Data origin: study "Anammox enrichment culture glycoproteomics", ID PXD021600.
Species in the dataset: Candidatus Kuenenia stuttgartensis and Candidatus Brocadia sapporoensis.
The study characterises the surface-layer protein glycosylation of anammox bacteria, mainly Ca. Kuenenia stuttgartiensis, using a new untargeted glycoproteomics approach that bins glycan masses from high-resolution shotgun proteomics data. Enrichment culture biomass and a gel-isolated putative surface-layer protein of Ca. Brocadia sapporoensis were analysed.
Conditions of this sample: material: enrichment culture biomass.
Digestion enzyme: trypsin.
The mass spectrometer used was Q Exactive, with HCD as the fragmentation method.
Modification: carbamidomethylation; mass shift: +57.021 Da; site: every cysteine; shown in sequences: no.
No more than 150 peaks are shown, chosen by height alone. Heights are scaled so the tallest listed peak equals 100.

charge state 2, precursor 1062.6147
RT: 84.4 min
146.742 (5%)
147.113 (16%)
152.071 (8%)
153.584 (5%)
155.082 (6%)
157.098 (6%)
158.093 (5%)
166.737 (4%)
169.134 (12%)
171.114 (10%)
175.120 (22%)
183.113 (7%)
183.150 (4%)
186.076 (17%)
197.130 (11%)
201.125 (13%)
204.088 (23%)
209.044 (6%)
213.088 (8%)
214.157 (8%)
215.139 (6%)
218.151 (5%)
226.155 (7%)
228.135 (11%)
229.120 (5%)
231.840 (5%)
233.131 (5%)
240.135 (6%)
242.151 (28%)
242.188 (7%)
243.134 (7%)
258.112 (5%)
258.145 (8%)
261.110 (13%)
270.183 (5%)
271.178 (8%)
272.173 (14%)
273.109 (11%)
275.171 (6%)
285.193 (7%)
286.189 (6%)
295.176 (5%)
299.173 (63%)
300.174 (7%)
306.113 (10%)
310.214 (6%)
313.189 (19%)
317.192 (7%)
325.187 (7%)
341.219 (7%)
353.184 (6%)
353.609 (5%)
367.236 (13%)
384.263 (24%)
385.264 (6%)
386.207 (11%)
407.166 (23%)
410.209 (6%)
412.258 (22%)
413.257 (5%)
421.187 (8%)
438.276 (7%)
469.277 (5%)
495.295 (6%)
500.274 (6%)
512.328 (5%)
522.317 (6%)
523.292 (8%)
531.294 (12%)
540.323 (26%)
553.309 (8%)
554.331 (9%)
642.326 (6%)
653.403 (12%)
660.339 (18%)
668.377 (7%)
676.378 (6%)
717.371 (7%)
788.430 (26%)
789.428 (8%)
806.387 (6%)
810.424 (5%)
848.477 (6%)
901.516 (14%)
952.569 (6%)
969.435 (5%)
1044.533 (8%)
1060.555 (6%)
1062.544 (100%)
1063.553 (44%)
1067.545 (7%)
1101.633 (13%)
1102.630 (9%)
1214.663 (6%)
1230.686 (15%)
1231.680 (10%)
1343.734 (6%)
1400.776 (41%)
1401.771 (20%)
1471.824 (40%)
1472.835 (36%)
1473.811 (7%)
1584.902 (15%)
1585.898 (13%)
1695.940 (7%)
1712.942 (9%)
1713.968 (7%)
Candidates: {"AAVGIQIAGLETVIKEQQQK": "near certain"}
Elemental formula: C93H162N26O30 | Theoretical neutral mass: 2123.1950 Da | Precursor error: +9.3 ppm | Explained intensity: 54% | Bonds covered: 15 of 19 | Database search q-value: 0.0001 | Source protein: Exonuclease SbcC (KsCSTR_07100, Q1PZM2) | Species: Kuenenia stuttgartiensis | Measured neutral mass: 2123.215 Da | Residues whose order the peaks leave open: A1-V3, T12-V13
Identified fragments: y1+ = 147.113, int VG = 157.098, int AV = 171.114, int TV-H2O = 183.113, int TV = 201.125, a3+ = 214.157, int LE-CO = 215.139, int AVG = 228.135, b3+ = 242.151, int IK = 242.188, int LE = 243.134, int EQ = 258.112, y2-NH3+ = 258.145, int VGI = 270.183, a4+ = 271.178, y2+ = 275.171, b4+ = 299.173, b4+ isotope = 300.174, int QIA = 313.189, int AVGI = 341.219, a5+ = 384.263, a5+ isotope = 385.264, y3-NH3+ = 386.207, b5+ = 412.258, b6-H2O+ = 522.317, b6-NH3+ = 523.292, y4+ = 531.294, b6+ = 540.323, y5-H2O+ = 642.326, b7+ = 653.403, y5+ = 660.339, y6+ = 788.430, y6+ isotope = 789.428, y15-NH3++ = 848.477, y7+ = 901.516, y9+ = 1101.633, y9+ isotope = 1102.630, y10+ = 1230.686, y10+ isotope = 1231.680, y11+ = 1343.734, y12+ = 1400.776, y12+ isotope = 1401.771, y13+ = 1471.824, y13+ isotope = 1472.835, y14+ = 1584.902, y14+ isotope = 1585.898, y15-NH3+ = 1695.940, y15+ = 1712.942